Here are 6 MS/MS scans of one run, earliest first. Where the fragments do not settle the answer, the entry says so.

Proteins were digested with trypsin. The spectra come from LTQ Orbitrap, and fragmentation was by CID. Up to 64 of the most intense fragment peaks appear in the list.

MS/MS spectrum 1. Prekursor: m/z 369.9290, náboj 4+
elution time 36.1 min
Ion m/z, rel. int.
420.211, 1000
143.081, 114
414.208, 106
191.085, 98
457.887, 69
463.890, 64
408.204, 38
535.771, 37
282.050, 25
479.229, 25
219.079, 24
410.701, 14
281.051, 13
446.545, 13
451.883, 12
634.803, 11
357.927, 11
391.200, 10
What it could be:
#1 SMSTIHYNSHATK, 0.99
Annotation: 410.701 (y7++), 479.229 (y8++), 535.771 (y9++), 391.200 (y10+++), 420.211 (y11+++), 463.890 (y12+++), 219.079 (b2+), 191.085 (a2+)

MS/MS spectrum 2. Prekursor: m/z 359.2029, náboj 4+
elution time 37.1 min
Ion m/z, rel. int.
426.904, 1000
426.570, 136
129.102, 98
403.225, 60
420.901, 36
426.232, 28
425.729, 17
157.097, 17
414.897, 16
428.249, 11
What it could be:
#1 GVAIKDPSTPHGVR, 0.60
Annotation: 425.729 (y8++), 426.570 (y12+++), 157.097 (b2+), 426.232 (b9-H2O++), 129.102 (a2+), 428.249 (internal-AIKD)

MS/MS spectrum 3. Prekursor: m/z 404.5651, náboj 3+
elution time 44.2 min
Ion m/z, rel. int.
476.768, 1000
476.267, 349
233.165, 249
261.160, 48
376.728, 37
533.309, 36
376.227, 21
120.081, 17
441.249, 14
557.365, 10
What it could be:
#1 FIAEGHPLSLK, 0.90
Annotation: 557.365 (y5+), 376.227 (y7++), 476.267 (y9++), 261.160 (b2+), 233.165 (a2+), 120.081 (imm. F)

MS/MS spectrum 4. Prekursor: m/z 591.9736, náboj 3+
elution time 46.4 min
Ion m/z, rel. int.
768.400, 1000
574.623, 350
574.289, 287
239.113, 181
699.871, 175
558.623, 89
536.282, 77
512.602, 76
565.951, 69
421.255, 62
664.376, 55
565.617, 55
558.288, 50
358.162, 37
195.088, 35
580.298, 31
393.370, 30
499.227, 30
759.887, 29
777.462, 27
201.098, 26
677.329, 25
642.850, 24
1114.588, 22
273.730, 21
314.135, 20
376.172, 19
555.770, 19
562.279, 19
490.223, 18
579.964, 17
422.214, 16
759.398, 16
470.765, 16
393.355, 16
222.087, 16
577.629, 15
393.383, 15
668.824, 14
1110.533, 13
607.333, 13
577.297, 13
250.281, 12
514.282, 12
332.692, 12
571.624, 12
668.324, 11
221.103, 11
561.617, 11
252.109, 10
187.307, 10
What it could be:
#1 THHNAVSSYIKDVFR, 0.99
Annotation: 421.255 (y3+), 536.282 (y4+), 664.376 (y5+), 332.692 (y5++), 777.462 (y6+), 470.765 (y7++), 514.282 (y8++), 1114.588 (y9+), 607.333 (y10++), 642.850 (y11++), 699.871 (y12++), 768.400 (y13++), 512.602 (y13+++), 558.288 (y14+++), 239.113 (b2+), 376.172 (b3+), 499.227 (b9++), 1110.533 (b10+), 555.770 (b10++), 677.329 (b12++), 759.398 (y13-H2O++), 759.887 (y13-NH3++), 221.103 (b2-H2O+), 358.162 (b3-H2O+), 668.324 (b12-H2O++), 252.109 (internal-HN), 422.214 (internal-HNAV), 558.623 (y14+++ isotope), 668.824 (b12-H2O++ isotope)

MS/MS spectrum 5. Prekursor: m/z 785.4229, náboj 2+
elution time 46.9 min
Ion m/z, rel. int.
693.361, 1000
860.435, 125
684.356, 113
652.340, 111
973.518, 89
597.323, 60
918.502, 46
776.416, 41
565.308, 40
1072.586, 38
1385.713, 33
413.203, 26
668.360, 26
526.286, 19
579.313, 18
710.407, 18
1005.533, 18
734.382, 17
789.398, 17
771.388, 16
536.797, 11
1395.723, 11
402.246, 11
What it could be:
#1 AIPSEVLAHSYNLR, 0.99
Annotation: 402.246 (y3+), 565.308 (y4+), 652.340 (y5+), 789.398 (y6+), 860.435 (y7+), 973.518 (y8+), 1072.586 (y9+), 536.797 (y9++), 1385.713 (y12+), 693.361 (y12++), 597.323 (b6+), 710.407 (b7+), 918.502 (b9+), 1005.533 (b10+), 1395.723 (b13+), 771.388 (y6-H2O+), 684.356 (y12-H2O++), 579.313 (b6-H2O+), 776.416 (precursor-H2O++), 413.203 (internal-PSEV), 526.286 (internal-PSEVL)

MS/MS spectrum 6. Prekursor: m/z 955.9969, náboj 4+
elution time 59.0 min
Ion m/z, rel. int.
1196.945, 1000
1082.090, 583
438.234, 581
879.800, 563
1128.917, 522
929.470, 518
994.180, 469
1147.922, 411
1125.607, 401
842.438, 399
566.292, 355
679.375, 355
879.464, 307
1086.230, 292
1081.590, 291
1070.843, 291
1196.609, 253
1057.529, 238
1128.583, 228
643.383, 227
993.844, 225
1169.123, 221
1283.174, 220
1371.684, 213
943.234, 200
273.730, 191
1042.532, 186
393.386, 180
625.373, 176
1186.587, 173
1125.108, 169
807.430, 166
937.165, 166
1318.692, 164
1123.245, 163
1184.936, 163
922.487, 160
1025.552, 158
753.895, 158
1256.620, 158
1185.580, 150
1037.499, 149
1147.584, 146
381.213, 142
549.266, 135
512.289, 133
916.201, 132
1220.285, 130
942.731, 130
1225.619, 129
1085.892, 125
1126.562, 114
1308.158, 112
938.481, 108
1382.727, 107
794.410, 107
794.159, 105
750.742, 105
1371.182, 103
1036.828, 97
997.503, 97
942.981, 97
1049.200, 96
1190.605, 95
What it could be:
#1 MITLAIPVNKPGRFESFFLSSTQAQQSYLQGFSK, 0.90
Annotation: 381.213 (y3+), 438.234 (y4+), 566.292 (y5+), 679.375 (y6+), 842.438 (y7+), 929.470 (y8+), 1057.529 (y9+), 1185.580 (y10+), 1256.620 (y11+), 643.383 (b6+), 1081.590 (b19++), 1125.108 (b20++), 1283.174 (b23++), 1318.692 (b24++), 879.464 (b24+++), 1382.727 (b25++), 993.844 (b27+++), 1085.892 (b29+++), 1128.583 (b30+++), 1147.584 (b31+++), 1196.609 (b32+++), 1225.619 (b33+++), 549.266 (y5-NH3+), 512.289 (b5-H2O+), 625.373 (b6-H2O+), 879.800 (b24+++ isotope), 994.180 (b27+++ isotope), 1082.090 (b19++ isotope), 1086.230 (b29+++ isotope), 1125.607 (b20++ isotope), 1128.917 (b30+++ isotope), 1147.922 (b31+++ isotope), 1186.587 (y10+ isotope), 1196.945 (b32+++ isotope)